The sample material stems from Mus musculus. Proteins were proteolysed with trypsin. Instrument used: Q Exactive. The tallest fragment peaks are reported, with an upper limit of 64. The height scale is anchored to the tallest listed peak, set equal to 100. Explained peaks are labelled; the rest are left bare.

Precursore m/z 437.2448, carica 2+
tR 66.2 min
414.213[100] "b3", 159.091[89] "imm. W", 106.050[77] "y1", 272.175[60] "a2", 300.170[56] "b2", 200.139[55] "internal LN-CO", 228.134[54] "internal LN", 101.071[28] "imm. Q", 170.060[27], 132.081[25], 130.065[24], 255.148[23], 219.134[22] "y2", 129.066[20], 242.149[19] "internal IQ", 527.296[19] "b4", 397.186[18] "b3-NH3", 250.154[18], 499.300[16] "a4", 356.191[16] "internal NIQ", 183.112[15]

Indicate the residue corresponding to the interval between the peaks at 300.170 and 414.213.
Measured gap 114.043 versus residue mass 114.043: a match to asparagine (N).

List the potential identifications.
WLNIQLS
Conf.: 0.98
Could also be: none found

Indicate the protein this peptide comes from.
Carboxypeptidase N subunit 2 (Cpn2, Q9DBB9), residues 501 to 507.